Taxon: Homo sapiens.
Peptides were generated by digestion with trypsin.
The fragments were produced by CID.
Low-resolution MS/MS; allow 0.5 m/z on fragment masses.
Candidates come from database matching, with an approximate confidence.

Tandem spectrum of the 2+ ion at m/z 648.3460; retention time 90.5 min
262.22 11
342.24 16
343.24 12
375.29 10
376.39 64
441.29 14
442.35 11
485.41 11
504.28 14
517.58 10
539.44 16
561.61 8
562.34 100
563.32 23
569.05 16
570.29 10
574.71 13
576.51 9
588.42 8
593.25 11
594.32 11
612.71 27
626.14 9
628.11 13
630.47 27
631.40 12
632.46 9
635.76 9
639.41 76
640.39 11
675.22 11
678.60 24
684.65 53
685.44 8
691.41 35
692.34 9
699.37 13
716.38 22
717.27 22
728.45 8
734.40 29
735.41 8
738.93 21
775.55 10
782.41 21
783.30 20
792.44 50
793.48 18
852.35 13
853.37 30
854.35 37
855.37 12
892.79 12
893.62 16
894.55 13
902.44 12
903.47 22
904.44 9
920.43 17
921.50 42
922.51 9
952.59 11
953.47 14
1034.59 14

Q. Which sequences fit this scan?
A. FNLETEWK[+229.1629] - 99%

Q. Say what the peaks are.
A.
262.22	b2
375.29	b3
376.39	y1
504.28	b4
562.34	y2
563.32	y2 iso1
639.41	prec-H2O(2+)
691.41	y3
692.34	y3 iso1
716.38	b6-H2O
734.40	b6
735.41	b6 iso1
792.44	y4
793.48	y4 iso1
902.44	b7-H2O
903.47	y5-H2O or b7-NH3
920.43	b7
921.50	y5
922.51	y5 iso1
1034.59	y6

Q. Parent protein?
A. Dynamin-like GTPase OPA1, mitochondrial (OPA1, O60313), residues 572 to 579.